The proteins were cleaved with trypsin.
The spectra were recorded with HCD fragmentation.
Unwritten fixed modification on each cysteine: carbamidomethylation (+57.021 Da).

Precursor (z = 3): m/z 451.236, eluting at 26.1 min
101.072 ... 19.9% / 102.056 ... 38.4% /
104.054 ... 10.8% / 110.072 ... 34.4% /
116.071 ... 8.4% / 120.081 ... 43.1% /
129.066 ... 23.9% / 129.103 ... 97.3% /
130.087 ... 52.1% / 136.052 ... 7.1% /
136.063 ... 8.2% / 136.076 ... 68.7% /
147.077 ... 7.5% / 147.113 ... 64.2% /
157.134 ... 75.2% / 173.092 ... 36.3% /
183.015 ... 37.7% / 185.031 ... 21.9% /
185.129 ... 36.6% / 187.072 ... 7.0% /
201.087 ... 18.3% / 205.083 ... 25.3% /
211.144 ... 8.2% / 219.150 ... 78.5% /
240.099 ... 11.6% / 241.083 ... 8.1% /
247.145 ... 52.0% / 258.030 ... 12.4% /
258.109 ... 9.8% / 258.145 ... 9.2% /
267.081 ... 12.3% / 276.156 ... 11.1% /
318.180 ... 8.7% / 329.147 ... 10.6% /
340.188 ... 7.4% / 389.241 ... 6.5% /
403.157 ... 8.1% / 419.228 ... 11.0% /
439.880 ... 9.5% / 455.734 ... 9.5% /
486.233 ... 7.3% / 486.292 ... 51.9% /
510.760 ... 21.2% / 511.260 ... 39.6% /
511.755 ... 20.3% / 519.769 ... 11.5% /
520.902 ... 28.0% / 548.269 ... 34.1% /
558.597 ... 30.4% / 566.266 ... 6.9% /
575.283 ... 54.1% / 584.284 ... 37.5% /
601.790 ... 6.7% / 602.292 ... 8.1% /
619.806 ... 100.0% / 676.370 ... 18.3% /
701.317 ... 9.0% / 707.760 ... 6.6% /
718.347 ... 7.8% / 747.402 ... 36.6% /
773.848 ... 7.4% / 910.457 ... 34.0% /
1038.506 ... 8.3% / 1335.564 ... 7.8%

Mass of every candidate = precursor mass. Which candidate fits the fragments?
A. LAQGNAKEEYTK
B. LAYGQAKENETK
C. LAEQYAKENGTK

LAEQYAKENGTK, candidate C.

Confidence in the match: almost certain, 99%
What each peak is: 147.11 -> y1; 419.23 -> y4; 548.27 -> y5; 676.37 -> y6; 747.40 -> y7; 910.46 -> y8; 455.73 -> y8 2+; 1038.51 -> y9; 519.77 -> y9 2+; 584.28 -> y10 2+; 619.81 -> y11 2+; 185.13 -> b2; 129.10 -> y1-H2O; 130.09 -> y1-NH3; 116.07 -> y2-NH3 2+; 510.76 -> y9-H2O 2+; 511.26 -> y9-NH3 2+; 575.28 -> y10-H2O 2+; 157.13 -> a2; 173.09 -> internal-AE-CO; 201.09 -> internal-AE; 240.10 -> internal-EQ-H2O; 258.11 -> internal-EQ; 258.15 -> internal-KE; 329.15 -> internal-AEQ; 101.07 -> imm(Q); 102.06 -> imm(E); 136.08 -> imm(Y)